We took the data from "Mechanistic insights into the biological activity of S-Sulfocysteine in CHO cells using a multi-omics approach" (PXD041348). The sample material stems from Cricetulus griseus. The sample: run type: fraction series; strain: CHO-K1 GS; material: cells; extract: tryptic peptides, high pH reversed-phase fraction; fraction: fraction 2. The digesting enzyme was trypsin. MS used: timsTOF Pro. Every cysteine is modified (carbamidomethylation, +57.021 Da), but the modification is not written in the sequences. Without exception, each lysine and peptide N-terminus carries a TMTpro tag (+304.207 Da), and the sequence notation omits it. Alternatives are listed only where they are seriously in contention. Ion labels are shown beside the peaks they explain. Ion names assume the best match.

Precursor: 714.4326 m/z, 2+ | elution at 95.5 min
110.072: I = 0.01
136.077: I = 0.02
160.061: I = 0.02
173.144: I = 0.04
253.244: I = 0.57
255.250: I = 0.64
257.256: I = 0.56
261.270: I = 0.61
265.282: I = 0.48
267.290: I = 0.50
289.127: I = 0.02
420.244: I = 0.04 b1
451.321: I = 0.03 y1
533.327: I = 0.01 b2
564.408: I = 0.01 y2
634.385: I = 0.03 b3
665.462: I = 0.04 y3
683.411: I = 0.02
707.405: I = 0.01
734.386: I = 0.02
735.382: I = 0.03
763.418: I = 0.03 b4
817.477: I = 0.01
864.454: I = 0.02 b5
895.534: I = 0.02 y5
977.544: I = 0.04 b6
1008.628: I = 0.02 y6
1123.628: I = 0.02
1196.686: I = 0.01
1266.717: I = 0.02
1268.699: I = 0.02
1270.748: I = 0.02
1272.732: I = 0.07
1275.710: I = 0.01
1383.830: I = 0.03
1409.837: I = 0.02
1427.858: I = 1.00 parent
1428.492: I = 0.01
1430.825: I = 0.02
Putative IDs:
1) DLTETLK, probability 0.90
Modified residues: only the fixed ones; Theoretical neutral mass: 1426.8528 Da; Precursor mass error: -1.5 ppm; Intensity explained: 25%; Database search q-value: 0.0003; Measured neutral mass: 1426.851 Da